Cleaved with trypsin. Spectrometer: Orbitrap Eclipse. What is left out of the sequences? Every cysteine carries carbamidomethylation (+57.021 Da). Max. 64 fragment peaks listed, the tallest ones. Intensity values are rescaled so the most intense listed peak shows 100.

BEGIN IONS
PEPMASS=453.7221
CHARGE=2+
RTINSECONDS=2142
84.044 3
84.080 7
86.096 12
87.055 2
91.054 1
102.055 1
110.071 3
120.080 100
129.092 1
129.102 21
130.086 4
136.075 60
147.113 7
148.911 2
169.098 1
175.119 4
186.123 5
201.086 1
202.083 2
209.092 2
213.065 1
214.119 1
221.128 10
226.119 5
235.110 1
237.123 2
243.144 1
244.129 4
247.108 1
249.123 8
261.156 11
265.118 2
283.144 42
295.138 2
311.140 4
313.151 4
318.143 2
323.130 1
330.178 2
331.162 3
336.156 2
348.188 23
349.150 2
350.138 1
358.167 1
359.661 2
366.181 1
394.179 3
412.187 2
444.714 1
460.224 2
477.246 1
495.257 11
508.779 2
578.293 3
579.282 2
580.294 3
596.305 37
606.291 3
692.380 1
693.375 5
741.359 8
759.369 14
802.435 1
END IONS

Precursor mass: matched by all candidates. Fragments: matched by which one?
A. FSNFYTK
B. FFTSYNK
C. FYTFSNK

Choose C, FYTFSNK. Count of matched b and y ions: 4 for A, 3 for B and 8 for C.

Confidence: 0.99
Fragment ions:
- y1+, 147.113
- y2+, 261.156
- y3+, 348.188
- y4+, 495.257
- y5+, 596.305
- y6+, 759.369
- b2+, 311.140
- b3+, 412.187
- y1-H2O+, 129.102
- y1-NH3+, 130.086
- y2-H2O+, 243.144
- y2-NH3+, 244.129
- y3-H2O+, 330.178
- y3-NH3+, 331.162
- y4-H2O+, 477.246
- y5-H2O+, 578.293
- y5-NH3+, 579.282
- y6-H2O+, 741.359
- b3-H2O+, 394.179
- a2+, 283.144
- precursor-H2O++, 444.714
- SN internal, 202.083
- TF-CO internal, 221.128
- FS internal, 235.110
- YT-CO internal, 237.123
- YT-H2O internal, 247.108
- TF internal, 249.123
- YT internal, 265.118
- TFS-H2O internal, 318.143
- TFS internal, 336.156
- FSN internal, 349.150
- imm(K-NH3), 84.080
- imm(N), 87.055
- imm(F), 120.080
- imm(Y), 136.075